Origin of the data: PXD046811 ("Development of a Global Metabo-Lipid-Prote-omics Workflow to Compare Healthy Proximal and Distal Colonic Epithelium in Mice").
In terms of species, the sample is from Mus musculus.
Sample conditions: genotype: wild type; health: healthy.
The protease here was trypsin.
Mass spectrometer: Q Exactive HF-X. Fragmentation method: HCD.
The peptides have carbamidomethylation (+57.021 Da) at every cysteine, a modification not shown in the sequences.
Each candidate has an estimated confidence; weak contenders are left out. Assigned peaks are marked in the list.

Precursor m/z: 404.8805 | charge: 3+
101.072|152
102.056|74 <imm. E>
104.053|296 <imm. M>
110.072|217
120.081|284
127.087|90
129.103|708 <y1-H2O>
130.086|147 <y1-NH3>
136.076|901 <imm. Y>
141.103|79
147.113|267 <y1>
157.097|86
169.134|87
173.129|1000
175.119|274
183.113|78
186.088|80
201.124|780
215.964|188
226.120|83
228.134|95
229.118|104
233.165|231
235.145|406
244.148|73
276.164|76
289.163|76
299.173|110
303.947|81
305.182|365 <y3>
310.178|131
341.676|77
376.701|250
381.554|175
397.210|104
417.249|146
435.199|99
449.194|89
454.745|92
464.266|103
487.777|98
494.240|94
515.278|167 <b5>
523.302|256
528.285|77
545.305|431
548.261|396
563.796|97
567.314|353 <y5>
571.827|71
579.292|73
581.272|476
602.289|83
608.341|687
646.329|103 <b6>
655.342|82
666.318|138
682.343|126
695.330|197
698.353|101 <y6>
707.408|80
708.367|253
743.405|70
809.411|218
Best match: TKEGVMYVGTK (confidence 90%)
PTMs: none | Elemental formula: C53H89N13O17S | Mass error: -1.9 ppm | Backbone bonds with an ion: 4 of 10 | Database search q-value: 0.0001 | Taxon: Mus musculus